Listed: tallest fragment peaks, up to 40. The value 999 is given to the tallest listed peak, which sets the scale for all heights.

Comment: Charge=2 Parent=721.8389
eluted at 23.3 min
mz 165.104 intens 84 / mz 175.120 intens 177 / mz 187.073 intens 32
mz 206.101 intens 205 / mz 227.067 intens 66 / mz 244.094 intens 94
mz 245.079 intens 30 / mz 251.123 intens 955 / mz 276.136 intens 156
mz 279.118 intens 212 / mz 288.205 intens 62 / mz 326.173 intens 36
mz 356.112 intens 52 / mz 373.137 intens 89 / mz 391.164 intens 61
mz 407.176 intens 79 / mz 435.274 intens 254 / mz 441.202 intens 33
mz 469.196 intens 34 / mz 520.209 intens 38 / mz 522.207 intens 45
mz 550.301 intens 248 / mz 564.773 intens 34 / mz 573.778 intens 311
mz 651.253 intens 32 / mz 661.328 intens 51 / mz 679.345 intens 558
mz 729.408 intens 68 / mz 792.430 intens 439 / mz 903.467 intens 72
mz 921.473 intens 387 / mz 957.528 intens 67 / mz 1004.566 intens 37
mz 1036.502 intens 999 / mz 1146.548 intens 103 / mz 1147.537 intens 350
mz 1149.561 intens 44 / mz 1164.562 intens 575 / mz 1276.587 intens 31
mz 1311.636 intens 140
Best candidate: MFQDEIEDFLR
Reliability: secure, 99%
Monoisotopic mass: 1441.6548 Da | Mass error: +5.9 ppm | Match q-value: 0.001 | From protein: E3 UFM1-protein ligase 1 (UFL1, O94874) | Residues: 477-487 | Protein's organism: Homo sapiens | Precursor neutral mass: 1441.663 Da | Peptide ends: one end was not made by the enzyme | Residues the ladder does not order: none
Assigned peaks:
mz 165.104 intens 84 (unknown) / mz 175.120 intens 177 (y1) / mz 187.073 intens 32 (unknown)
mz 206.101 intens 205 (unknown) / mz 227.067 intens 66 (int(DE-H2O)) / mz 244.094 intens 94 (int(QD))
mz 245.079 intens 30 (int(DE)) / mz 251.123 intens 955 (a2) / mz 276.136 intens 156 (int(FQ))
mz 279.118 intens 212 (b2) / mz 288.205 intens 62 (y2) / mz 326.173 intens 36 (unknown)
mz 356.112 intens 52 (unknown) / mz 373.137 intens 89 (int(QDE)) / mz 391.164 intens 61 (int(FQD))
mz 407.176 intens 79 (b3) / mz 435.274 intens 254 (y3) / mz 441.202 intens 33 (unknown)
mz 469.196 intens 34 (unknown) / mz 520.209 intens 38 (int(FQDE)) / mz 522.207 intens 45 (b4)
mz 550.301 intens 248 (y4) / mz 564.773 intens 34 (unknown) / mz 573.778 intens 311 (y9-H2O++)
mz 651.253 intens 32 (b5) / mz 661.328 intens 51 (y5-H2O) / mz 679.345 intens 558 (y5)
mz 729.408 intens 68 (unknown) / mz 792.430 intens 439 (y6) / mz 903.467 intens 72 (y7-H2O)
mz 921.473 intens 387 (y7) / mz 957.528 intens 67 (unknown) / mz 1004.566 intens 37 (unknown)
mz 1036.502 intens 999 (y8) / mz 1146.548 intens 103 (y9-H2O) / mz 1147.537 intens 350 (y9-NH3)
mz 1149.561 intens 44 (unknown) / mz 1164.562 intens 575 (y9) / mz 1276.587 intens 31 (unknown)
mz 1311.636 intens 140 (y10)

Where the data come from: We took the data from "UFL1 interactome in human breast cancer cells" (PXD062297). The sample was prepared from Homo sapiens. The sample: strain: MDA-MB-231; material: cells; genotype: stable expression of Flag-UFL1; treatment: MG132; anti-Flag pull-down of Flag-UFL1; time: 6 h MG132; extract: anti-Flag immunoprecipitate, in-gel tryptic digest. Proteolysis was carried out with trypsin. Mass spectrometer Q Exactive, fragmentation HCD.